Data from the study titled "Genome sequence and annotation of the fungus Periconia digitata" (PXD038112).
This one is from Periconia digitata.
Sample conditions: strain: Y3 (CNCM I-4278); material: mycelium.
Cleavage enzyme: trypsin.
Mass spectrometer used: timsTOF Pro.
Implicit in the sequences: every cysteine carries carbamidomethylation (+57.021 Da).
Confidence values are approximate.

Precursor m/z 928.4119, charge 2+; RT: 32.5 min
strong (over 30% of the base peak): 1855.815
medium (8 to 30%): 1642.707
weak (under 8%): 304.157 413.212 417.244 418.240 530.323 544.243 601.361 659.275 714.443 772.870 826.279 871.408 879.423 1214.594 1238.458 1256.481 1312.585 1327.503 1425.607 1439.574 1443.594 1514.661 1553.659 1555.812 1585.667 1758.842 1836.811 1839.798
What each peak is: 304.157 y2 +ER, 417.244 y3 +I, 530.323 y4 +I, 601.361 y5 +A, 714.443 y6 +I, 1312.585 y11, 1443.594 y12 +M, 1514.661 y13 +A, 1585.667 y14 +A, 1642.707 y15 +G, 871.408 y16(2+) +V, 413.212 b5, 544.243 b6 +M, 659.275 b7 +D, 826.279 b8 +S(ph), 1439.574 b14, 1214.594 y11-H3PO4, 1425.607 y12-H2O, 772.870 y15-H3PO4(2+), 1238.458 b12-NH3, 879.423 precursor-H3PO4(2+), 1855.815 precursor
Sequence: NVGAAMDS(ph)SDNIAIIER (confidence 65%); or NVGAAMDSS(ph)DNIAIIER (confidence 35%)
Same sequence; the site is what is uncertain.
Protein's organism: Periconia digitata